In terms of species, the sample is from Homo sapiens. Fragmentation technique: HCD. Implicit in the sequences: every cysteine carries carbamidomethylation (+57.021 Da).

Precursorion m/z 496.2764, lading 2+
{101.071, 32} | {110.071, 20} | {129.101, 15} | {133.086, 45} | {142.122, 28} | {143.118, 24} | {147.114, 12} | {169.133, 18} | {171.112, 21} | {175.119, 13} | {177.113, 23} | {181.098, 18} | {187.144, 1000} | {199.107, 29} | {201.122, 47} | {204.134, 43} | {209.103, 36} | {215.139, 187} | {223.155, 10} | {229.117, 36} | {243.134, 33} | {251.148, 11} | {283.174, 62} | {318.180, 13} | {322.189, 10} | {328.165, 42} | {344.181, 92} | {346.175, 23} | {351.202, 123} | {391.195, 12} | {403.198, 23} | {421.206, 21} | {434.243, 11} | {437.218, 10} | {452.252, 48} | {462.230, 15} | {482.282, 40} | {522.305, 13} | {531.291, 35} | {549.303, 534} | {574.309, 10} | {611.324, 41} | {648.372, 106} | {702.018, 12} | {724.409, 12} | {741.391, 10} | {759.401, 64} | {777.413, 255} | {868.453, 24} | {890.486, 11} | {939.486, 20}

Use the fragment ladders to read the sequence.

The precursor's neutral mass is 990.538 Da, given m/z 496.2764 and charge 2+.

We read the y series from the C-terminus, starting from water plus a proton (19.018):
y1 147.114: +128.096 = K
y2 204.134: +57.020 = G
y3 351.202: +147.068 = F
y4 452.252: +101.050 = T
y5 549.303: +97.051 = P
y6 648.372: +99.069 = V
y7 777.413: +129.041 = E
Beyond the last y ion, up to the whole peptide (MH+): 214.13 = a gap consistent with L/I + T

Start at 1.007 (a proton) and follow the b series from the N-terminus:
b2 215.139: +214.132 = a gap consistent with L/I + T
b3 344.181: +129.042 = E

The steps fix <214.132>EVPTFGK, where a mass stands for residues that they leave open.

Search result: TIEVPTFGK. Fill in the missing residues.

Gap 214.132 -> TI (214.132)
Total: 990.539 Da calculated, 990.538 Da from the precursor.

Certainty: 99%
What each peak is: y1-H2O 129.10; y1 147.11; int. PT-CO 171.11; int. PT-H2O 181.10; a2 187.14; int. PT 199.11; int. EV-CO 201.12; y2 204.13; b2 215.14; int. EV 229.12; int. IE 243.13; int. PTF-H2O 328.17; b3 344.18; int. PTF 346.18; y3 351.20; int. PTFG 403.20; y4-H2O 434.24; y4 452.25; y5-H2O 531.29; y5 549.30; y6 648.37; y7-H2O 759.40; y7 777.41